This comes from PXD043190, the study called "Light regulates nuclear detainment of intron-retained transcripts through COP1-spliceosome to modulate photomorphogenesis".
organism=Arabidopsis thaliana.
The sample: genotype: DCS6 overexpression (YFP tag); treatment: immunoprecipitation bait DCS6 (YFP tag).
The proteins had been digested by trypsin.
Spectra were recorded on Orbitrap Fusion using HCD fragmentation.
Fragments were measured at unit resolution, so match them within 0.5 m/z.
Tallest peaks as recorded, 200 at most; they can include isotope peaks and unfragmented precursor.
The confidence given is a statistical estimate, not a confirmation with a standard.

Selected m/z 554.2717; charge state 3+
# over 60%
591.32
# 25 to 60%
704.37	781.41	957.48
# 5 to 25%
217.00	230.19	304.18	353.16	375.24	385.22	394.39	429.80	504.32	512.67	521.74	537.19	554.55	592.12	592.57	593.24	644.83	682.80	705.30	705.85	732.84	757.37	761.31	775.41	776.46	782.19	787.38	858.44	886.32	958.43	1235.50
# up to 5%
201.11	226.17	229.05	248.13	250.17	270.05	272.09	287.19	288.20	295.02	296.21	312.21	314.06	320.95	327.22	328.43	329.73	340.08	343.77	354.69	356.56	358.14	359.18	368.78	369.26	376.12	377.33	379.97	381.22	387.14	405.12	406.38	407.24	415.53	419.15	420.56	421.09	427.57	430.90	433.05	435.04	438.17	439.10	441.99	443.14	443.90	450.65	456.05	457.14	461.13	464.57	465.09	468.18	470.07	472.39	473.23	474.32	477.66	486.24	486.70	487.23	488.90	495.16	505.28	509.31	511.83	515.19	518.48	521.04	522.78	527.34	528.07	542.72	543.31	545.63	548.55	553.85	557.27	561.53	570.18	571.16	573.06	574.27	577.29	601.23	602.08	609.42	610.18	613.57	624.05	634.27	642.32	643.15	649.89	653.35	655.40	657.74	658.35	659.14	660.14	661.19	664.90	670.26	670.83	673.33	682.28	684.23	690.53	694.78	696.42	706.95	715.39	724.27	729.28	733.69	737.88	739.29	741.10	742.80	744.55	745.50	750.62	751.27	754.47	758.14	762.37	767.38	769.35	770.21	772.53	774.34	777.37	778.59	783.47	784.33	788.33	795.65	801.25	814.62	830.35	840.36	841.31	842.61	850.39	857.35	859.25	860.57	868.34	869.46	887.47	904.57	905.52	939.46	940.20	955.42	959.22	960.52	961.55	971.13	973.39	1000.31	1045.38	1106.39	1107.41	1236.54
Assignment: VPTKEDSEALSEAER
Probability correct: 99%
Runners-up: none close
Modifications: none | Intensity explained: 39% | Bonds covered: 10 of 14 | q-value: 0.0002 | Order not fixed by the main ion series: E5-E8, E14-R15
Peaks accounted for: 591.32 -> y5; 704.37 -> y6; 957.48 -> b9; 781.41 -> y14 2+; 504.32 -> y4; 375.24 -> y3; 958.43 -> b9 isotope; 775.41 -> y7; 592.12 -> y5 isotope; 858.44 -> a8; 886.32 -> b8; 682.80 -> y12 2+; 732.84 -> y13 2+; 776.46 -> y7 isotope; 1235.50 -> y11; 705.30 -> y6 isotope; 304.18 -> y2; 505.28 -> y4 isotope; 376.12 -> y3 isotope; 1236.54 -> y11 isotope